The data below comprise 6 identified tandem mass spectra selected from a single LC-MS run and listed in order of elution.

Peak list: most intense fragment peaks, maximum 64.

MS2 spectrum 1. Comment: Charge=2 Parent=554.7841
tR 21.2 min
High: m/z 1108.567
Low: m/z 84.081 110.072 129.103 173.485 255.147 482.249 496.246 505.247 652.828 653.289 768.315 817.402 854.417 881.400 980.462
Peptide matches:
1. KVLDNM(ox)HHV, fairly confident
Formula: C47H77N15O14S
Calculated mass: 1107.5495 Da
Measured neutral mass: 1107.554 Da
Order taken from the database: N5-H7
What each peak is: imm K-NH3 (84.081), imm H (110.072), y2 (255.147), b8++ (496.246), y5 (653.289), y6 (768.315), y7-CH4SO (817.402), y7 (881.400), y8 (980.462), p (1108.567)

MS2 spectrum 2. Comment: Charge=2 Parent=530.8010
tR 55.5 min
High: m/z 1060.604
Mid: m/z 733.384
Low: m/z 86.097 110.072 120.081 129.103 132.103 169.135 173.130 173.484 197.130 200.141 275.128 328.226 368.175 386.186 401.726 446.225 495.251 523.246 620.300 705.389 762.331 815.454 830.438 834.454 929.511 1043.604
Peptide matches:
1. FTHHPLPVL, confident
Formula: C52H77N13O11
Calculated mass: 1059.5866 Da
Measured neutral mass: 1059.587 Da
Order taken from the database: F1-H3
What each peak is: imm L/I (86.097), imm H (110.072), imm F (120.081), y1 (132.103), y3 (328.226), b3-H2O (368.175), b3 (386.186), a4 (495.251), b4 (523.246), b5 (620.300), a6 (705.389), b6 (733.384), b7 (830.438), b8 (929.511), p (1060.604)

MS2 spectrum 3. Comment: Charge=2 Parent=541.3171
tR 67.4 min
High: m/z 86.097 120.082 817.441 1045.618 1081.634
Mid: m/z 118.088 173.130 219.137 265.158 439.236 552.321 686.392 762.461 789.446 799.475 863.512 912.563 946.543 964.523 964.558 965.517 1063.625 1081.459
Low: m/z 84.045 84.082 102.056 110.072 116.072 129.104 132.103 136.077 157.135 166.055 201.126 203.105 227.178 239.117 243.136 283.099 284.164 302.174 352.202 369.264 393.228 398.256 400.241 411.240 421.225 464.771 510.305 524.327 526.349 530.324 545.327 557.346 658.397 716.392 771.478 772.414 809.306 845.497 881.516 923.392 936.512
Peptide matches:
1. SITHLPLTTV, confident
Formula: C49H84N12O15
Calculated mass: 1080.6179 Da
Measured neutral mass: 1080.620 Da
Order taken from the database: S1-I2, P6-L7
What each peak is: imm L/I (86.097), imm H (110.072), y1 (118.088), a2 (173.130), b2 (201.126), y2 (219.137), b3-H2O (284.164), b3 (302.174), internal-ITH (352.202), a4 (411.240), b4-H2O (421.225), b4 (439.236), a5 (524.327), y5 (530.324), b5 (552.321), b7 (762.461), b8-H2O (845.497), b8 (863.512), y8 (881.516), b9-H2O (946.543), b9 (964.558), p (1081.634)
Likely co-fragmented peptide: RQIFNGTFV (2+), giving y2 (265.158), b3 (398.256), b4 (545.327), b6 (716.392), b7 (817.441)

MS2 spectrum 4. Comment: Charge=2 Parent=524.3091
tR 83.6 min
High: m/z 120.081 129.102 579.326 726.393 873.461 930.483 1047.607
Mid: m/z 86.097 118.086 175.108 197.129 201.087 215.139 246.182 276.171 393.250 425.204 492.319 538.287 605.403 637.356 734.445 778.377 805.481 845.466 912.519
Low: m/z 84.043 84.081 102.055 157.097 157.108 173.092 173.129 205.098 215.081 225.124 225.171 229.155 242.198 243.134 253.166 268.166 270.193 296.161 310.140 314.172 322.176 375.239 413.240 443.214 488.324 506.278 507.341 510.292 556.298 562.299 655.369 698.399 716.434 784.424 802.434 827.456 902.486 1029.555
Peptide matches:
1. ELAEIVFKV, confident
Formula: C50H82N10O14
Calculated mass: 1046.6012 Da
Measured neutral mass: 1046.604 Da
Order taken from the database: E1-L2
What each peak is: imm E-H2O (84.043), imm K-NH3 (84.081), imm L/I (86.097), a1 (102.055), y1 (118.086), imm F (120.081), internal-AE-CO (173.092), internal-AE (201.087), a2 (215.139), b2-H2O (225.124), y2-NH3 (229.155), b2 (243.134), y2 (246.182), internal-FK (276.171), b3-H2O (296.161), b3 (314.172), y3-H2O (375.239), y3 (393.250), internal-AEIV (413.240), b4-H2O (425.204), b4 (443.214), internal-IVFK (488.324), y4 (492.319), b5-H2O (538.287), b5 (556.298), y5 (605.403), b6-H2O (637.356), b6 (655.369), y6-H2O (716.434), y6 (734.445), b7-H2O (784.424), b7 (802.434), y7 (805.481), b8-H2O (912.519), p (1047.607)
Likely co-fragmented peptide: RLPPDFFGV (2+), giving y2 (175.108), b2 (270.193), y3 (322.176), b5 (579.326), b6 (726.393), y7 (778.377), b7 (873.461), b8 (930.483)

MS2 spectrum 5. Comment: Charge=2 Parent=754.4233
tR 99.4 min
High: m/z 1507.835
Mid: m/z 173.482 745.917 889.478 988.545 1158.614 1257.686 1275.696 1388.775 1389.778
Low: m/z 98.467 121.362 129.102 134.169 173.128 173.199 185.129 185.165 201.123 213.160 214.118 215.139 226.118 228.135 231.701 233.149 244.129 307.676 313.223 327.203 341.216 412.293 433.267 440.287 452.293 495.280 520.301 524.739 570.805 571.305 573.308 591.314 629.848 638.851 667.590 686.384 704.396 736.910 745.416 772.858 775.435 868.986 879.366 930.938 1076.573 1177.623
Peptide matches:
1. SLDKFLANVSTVLT, confident
Formula: C68H114N16O22
Calculated mass: 1506.8294 Da
Measured neutral mass: 1506.832 Da
Order taken from the database: S1-L2, D3-F5, T11-V12
What each peak is: a2 (173.128), internal-LA (185.129), internal-VL-CO (185.165), b2 (201.123), internal-VL (213.160), internal-NV (214.118), y2-H2O (215.139), y2 (233.149), internal-DK (244.129), y4 (433.267), y5 (520.301), b5-H2O (573.308), b5 (591.314), b6-H2O (686.384), b6 (704.396), p-H2O++ (745.416), p-NH3++ (745.917), b7 (775.435), b8 (889.478), b9 (988.545), b11-H2O (1158.614), b12-H2O (1257.686), b12 (1275.696), b13 (1388.775), b13 isotope (1389.778), p (1507.835)

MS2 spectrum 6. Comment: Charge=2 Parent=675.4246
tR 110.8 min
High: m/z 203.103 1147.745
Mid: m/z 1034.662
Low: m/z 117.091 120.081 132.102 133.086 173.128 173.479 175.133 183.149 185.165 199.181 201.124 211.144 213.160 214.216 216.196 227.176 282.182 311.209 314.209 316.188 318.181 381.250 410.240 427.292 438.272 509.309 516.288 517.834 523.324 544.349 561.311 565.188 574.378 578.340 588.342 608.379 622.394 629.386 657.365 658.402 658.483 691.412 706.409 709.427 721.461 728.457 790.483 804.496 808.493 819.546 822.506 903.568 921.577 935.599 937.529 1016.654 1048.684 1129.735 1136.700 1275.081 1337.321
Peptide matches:
1. VLAGPLAVSLLLPS, confident
Formula: C64H112N14O17
Calculated mass: 1348.8330 Da
Measured neutral mass: 1348.835 Da
Order taken from the database: V1-L2, A3-P5, L6-A7, P13-S14
What each peak is: internal-SL-CO (173.128), internal-PL-CO (183.149), a2 (185.165), internal-LL-CO (199.181), internal-SL (201.124), y2 (203.103), internal-PL (211.144), b2 (213.160), internal-LL (227.176), internal-PLA (282.182), internal-SLL (314.209), y3 (316.188), internal-PLAV (381.250), internal-SLLL (427.292), b5 (438.272), b7 (622.394), y6 (629.386), b8 (721.461), y7 (728.457), b9-H2O (790.483), b9 (808.493), b10-H2O (903.568), b10 (921.577), b11-H2O (1016.654), b11 (1034.662), b12-H2O (1129.735), b12 (1147.745)

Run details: The material is from Homo sapiens. The analysis was done without digesting the sample with a protease. Instrument = Orbitrap Fusion.